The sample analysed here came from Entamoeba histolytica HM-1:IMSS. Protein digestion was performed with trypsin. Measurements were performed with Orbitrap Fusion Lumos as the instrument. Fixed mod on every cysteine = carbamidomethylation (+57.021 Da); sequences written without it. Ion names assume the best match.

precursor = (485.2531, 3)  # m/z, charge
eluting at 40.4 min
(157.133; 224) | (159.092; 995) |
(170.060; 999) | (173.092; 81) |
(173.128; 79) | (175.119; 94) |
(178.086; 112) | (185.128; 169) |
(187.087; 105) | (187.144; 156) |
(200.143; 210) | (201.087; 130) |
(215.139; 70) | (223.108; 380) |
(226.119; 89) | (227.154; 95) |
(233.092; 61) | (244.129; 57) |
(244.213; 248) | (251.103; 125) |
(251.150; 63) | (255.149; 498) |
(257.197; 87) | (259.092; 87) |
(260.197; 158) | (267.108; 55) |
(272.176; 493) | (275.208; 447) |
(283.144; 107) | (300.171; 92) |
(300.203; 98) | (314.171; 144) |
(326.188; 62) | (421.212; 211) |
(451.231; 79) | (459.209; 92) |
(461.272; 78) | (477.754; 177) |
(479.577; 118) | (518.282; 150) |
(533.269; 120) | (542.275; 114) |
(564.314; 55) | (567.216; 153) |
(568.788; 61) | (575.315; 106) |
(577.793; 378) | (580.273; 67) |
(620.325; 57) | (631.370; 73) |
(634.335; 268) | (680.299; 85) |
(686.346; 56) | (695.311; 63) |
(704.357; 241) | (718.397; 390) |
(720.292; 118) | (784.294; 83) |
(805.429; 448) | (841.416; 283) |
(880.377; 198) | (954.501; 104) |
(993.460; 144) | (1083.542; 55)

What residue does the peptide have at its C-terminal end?
Lysine, symbol K.

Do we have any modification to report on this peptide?
No, there is none to report.

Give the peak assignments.
ion	m/z
y(2)	275.208
y(4)	461.272
y(5)	575.315
y(6)	704.357
y(7)	841.416
y(7)++	421.212
y(8)	954.501
y(8)++	477.754
y(9)	1083.542
y(9)++	542.275
y(10)++	577.793
y(11)++	634.335
b(2)	300.171
y(2)-H2O	257.197
y(6)-H2O	686.346
y(9)-H2O++	533.269
y(10)-H2O++	568.788
a(2)	272.176
parent-NH3+++	479.577
LAE internal	314.171
AELH internal	451.231
imm(W)	159.092

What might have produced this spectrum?
1. WLAELHENADKK - 0.99

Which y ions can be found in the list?
y2, y4, y5, y6, y7, y8, y9, y10 and y11.

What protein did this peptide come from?
Small GTPase Rab11B (EHI_107250, A0A8U0WPZ4), residues 104 to 115.

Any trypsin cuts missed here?
The sequence shows 1: after K11.

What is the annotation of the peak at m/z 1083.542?
m/z 1083.542 = y(9); the last 9 residues (ELHENADKK), charge 1+.